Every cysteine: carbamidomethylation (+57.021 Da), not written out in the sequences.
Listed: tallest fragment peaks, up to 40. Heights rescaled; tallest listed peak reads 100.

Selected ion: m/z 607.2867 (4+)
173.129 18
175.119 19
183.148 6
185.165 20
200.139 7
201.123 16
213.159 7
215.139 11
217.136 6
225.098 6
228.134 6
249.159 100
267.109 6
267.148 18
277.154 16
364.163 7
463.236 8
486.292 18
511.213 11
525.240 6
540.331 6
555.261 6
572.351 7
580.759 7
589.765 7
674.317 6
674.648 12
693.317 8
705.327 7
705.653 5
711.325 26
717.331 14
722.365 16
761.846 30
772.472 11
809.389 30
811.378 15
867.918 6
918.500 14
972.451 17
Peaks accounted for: y1 = 175.12, y3 = 463.24, y6 = 722.37, y7 = 809.39, y8 = 972.45, y9++ = 555.26, y11++ = 693.32, y12++ = 761.85, y13++ = 811.38, y14++ = 867.92, y17+++ = 674.32, y18+++ = 717.33, b2 = 277.15, y6-NH3 = 705.33, a2 = 249.16, internal LV-CO = 185.17, internal NL-CO = 200.14, internal LV = 213.16, internal NL = 228.13, internal HE = 267.11, y17+++ iso1 = 674.65
Top hit: YIEGDNLVHEFHYSGTTCKR
Estimated confidence: 0.99
Close rivals: none
Modifications: only the fixed ones
Chemical formula: C106H156N30O34S
Mass error: +2.3 ppm
Intensity explained: 63%
Source protein: Cytosolic fatty-acid binding proteins domain-containing protein (TRIADDRAFT_64165, B3S4H2)
Precursor neutral mass: 2425.118 Da
Order not shown by the fragments: Y1-I2, G4-N6, E10-F11, G15-T17, C18-K19

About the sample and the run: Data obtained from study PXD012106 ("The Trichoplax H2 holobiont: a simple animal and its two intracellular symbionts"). Source organism: Trichoplax sp. H2. Sample conditions: material: whole animals. Proteins were digested with trypsin. The fragmentation method was HCD, and the measurements were made on Q Exactive.